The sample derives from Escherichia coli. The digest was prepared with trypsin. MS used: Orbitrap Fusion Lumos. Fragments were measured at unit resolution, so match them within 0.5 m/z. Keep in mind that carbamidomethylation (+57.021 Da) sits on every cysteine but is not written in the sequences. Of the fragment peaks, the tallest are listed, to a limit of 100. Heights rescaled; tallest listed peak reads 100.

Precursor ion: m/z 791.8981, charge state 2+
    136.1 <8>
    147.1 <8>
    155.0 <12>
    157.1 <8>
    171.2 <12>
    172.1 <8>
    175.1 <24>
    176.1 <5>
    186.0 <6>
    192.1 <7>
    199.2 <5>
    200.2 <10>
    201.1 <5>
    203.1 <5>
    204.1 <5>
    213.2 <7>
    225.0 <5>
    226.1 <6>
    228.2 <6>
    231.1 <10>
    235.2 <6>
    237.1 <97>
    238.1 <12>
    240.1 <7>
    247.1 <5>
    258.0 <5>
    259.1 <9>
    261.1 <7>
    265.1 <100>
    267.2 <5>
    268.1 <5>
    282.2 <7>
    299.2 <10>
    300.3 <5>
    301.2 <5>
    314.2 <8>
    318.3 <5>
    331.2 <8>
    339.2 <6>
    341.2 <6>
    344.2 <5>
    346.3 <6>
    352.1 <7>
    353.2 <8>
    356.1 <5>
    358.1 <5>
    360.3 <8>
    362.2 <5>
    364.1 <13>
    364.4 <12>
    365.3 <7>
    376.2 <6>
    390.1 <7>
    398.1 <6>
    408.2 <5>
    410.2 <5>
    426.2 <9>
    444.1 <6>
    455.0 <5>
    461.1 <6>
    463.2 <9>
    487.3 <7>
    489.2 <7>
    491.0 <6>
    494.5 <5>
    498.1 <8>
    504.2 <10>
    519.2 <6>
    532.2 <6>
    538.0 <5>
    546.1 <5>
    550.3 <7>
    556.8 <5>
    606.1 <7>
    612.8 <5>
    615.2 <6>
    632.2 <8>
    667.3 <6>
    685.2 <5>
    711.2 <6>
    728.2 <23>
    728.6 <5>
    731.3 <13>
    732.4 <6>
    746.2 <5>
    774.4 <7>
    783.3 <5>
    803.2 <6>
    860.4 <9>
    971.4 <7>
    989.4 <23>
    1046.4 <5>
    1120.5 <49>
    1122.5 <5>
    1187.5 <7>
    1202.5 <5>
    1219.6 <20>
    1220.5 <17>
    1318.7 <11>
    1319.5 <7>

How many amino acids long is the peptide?
Residues: 13.

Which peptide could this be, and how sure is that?
TYVVMEEVKQSNR (prob. 99%)

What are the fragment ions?
immonium Y	136.1
y1-18	157.1
y1	175.1
a2	237.1
b2-18	247.1
b2	265.1
y3-18	358.1
b3	364.1
y3	376.2
b4	463.2
y4	504.2
y6	731.3
y6 13C	732.4
y7	860.4
y8	989.4
y9	1120.5
y10-17	1202.5
y10	1219.6
y10 13C	1220.5
y11	1318.7
y11 13C	1319.5

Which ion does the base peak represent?
Peak m/z 265.1 -> b2: the first 2 residues (TY), charge 1+.

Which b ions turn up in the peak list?
b2, b3 and b4.

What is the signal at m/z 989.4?
The peak at m/z 989.4 is the ion y8, which here means the last 8 residues (EEVKQSNR), charge 1+.